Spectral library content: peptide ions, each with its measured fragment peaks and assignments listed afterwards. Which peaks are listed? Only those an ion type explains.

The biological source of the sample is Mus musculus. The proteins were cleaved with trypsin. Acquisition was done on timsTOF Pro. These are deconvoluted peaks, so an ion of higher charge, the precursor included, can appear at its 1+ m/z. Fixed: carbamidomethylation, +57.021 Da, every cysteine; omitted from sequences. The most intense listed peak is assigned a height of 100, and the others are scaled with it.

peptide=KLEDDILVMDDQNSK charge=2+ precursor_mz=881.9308
348.185 -> 2 y3
371.226 -> 3 b3
459.217 -> 3 y4-NH3
473.185 -> 2 int(LEDD)
476.243 -> 4 y4
486.253 -> 5 b4
574.243 -> 1 y5-NH3
583.268 -> 4 b5-H2O
591.269 -> 8 y5
601.281 -> 8 b5
686.368 -> 6 a6
689.275 -> 1 y6-NH3
696.357 -> 2 b6-H2O
697.346 -> 1 b6-NH3
706.299 -> 8 y6
714.364 -> 11 b6
799.453 -> 3 a7
800.361 -> 2 b14-NH3²⁺
820.316 -> 2 y7-NH3
827.450 -> 10 b7
837.339 -> 18 y7
898.521 -> 2 a8
926.518 -> 11 b8
936.407 -> 13 y8
1049.492 -> 13 y9
1057.558 -> 3 b9
1162.574 -> 4 y10
1172.588 -> 1 b10
1277.602 -> 2 y11
1287.613 -> 2 b11
1392.629 -> 2 y12
1521.675 -> 2 y13
1762.851 -> 100 precursor
Estimated probability: 0.99

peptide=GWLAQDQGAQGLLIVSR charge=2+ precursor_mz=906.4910
357.187 -> 99 b3
361.218 -> 31 y3
474.301 -> 100 y4
539.260 -> 33 b5-NH3
587.392 -> 45 y5
838.369 -> 28 b8-H2O
885.557 -> 44 y8
1013.614 -> 44 y10
1141.664 -> 35 y11
1256.692 -> 35 y12
Estimated probability: 0.99

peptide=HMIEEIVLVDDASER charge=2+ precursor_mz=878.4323
269.103 -> 5 b2
364.176 -> 8 b3-H2O
391.192 -> 3 y3
511.228 -> 4 b4
577.260 -> 3 y5
640.269 -> 7 b5
692.281 -> 5 y6
753.354 -> 11 b6
852.424 -> 11 b7
904.428 -> 13 y8
965.488 -> 4 b8
1003.514 -> 15 y9
1116.583 -> 19 y10
1245.621 -> 4 y11
1487.750 -> 8 y13
1581.737 -> 9 b14
1755.855 -> 100 precursor
Estimated probability: 0.99